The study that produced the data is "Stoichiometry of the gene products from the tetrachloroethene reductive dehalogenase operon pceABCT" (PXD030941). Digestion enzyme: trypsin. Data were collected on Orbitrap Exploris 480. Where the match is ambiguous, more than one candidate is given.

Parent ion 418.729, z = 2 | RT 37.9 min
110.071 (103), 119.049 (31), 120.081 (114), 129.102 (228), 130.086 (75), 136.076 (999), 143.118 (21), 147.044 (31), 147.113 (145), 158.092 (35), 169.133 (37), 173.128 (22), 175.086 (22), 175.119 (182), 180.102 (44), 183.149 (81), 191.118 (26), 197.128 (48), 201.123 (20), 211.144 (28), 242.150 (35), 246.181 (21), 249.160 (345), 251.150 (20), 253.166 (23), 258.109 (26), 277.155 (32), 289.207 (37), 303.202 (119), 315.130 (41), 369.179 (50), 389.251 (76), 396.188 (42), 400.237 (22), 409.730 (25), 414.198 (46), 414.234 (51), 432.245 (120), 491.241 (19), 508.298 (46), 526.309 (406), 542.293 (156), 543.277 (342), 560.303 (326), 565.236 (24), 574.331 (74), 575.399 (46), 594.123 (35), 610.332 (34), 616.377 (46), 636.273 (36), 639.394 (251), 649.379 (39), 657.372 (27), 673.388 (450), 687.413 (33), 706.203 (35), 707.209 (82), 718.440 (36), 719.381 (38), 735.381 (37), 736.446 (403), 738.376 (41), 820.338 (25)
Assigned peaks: 147.113 [y1 +K]; 246.181 [y2 +V]; 303.202 [y3 +G]; 432.245 [y4 +E]; 560.303 [y5 +Q]; 673.388 [y6 +L]; 277.155 [b2 +YL]; 129.102 [y1-H2O]; 130.086 [y1-NH3]; 414.234 [y4-H2O]; 542.293 [y5-H2O]; 543.277 [y5-NH3]; 249.160 [a2]; 242.150 [LQ internal]; 258.109 [QE internal]; 315.130 [QEG internal]; 414.198 [QEGV internal]; 136.076 [Imm-Y]
Interpretation: YLQEGVK (99%)
Modified residues: none
Backbone bonds with an ion: 6 of 6
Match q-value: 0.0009
Measured neutral mass: 835.443 Da
Cleavage: one end was not made by the enzyme